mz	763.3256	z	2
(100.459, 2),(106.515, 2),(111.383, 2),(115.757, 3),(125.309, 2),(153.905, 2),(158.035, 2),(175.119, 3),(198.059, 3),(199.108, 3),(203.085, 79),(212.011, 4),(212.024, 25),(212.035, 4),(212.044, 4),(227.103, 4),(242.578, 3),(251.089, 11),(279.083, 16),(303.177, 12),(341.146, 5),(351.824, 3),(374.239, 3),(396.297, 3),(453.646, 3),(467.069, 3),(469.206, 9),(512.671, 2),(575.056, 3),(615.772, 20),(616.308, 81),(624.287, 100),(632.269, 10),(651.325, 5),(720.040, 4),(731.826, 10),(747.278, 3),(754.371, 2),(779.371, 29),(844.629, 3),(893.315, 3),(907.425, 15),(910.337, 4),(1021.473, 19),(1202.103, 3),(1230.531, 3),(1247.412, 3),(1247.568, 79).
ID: M(ox)MPENQYPSEQR [65%]; alternatively MM(ox)PENQYPSEQR [35%]
These differ only in where the modification sits.
Source protein: ETS translocation variant 5 (ETV5, P41161)
Peak annotations, assuming the first:
m/z 624.287: y10^2+
m/z 616.308: y5
m/z 1247.568: y10
m/z 779.371: y6
m/z 615.772: y10-17^2+
m/z 1021.473: y8
m/z 279.083: b2
m/z 907.425: y7
m/z 303.177: y2
m/z 251.089: a2
m/z 632.269: int. PENQY
m/z 469.206: int. PENQ
m/z 341.146: int. PEN
m/z 227.103: int. PE
m/z 910.337: b7
m/z 1230.531: y10-17
m/z 893.315: b7-17
m/z 747.278: b6
m/z 175.119: y1
m/z 199.108: int. PE-28

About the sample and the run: Derived from Homo sapiens. Sample details: strain: U2OS; material: cells; method: Q Exactive HF; fraction: F1. Proteins were cut into peptides with trypsin. Fragmented using HCD.